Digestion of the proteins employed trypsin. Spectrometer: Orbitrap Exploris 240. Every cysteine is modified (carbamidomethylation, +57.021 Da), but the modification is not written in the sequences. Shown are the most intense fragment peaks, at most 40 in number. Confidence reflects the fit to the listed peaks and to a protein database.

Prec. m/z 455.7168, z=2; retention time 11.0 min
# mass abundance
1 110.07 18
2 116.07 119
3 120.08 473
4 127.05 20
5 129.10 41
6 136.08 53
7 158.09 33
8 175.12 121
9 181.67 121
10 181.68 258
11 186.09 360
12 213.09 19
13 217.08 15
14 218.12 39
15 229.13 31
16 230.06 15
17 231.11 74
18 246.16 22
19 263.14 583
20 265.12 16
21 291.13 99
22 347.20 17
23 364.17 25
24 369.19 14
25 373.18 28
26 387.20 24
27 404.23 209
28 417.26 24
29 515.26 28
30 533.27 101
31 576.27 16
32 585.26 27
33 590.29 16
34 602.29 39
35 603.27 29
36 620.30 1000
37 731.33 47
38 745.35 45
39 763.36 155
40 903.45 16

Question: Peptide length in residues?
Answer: It contains 8 residues.

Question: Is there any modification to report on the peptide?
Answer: Yes. Modification list: methylation on E2.

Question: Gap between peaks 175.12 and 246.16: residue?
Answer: The residue mass of alanine (A) is 71.04, which matches the gap of 71.04.

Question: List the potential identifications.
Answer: FE(+14.02)SEGTAR
Confidence in the match: fairly confident
Runners-up: -

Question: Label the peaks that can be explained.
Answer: y1 +R at 175.12, y2 +A at 246.16, y3 +T at 347.20, y4 +G at 404.23, y5 +E at 533.27, y6 +S at 620.30, y7 +E(+14.02) at 763.36, b2 +FE(+14.02) at 291.13, y1-NH3 at 158.09, y2-NH3 at 229.13, y4-NH3 at 387.20, y5-H2O at 515.26, y6-H2O at 602.29, y6-NH3 at 603.27, y7-H2O at 745.35, y7-H2O++ at 373.18, a2 at 263.14, internal-SE at 217.08, imm. F at 120.08

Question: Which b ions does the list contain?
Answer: b2.

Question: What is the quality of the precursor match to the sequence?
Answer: Theoretical m/z = 455.7169, thus error = -0.2 ppm.

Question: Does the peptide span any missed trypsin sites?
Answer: It has none.

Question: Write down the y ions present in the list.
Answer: y1, y2, y3, y4, y5, y6 and y7.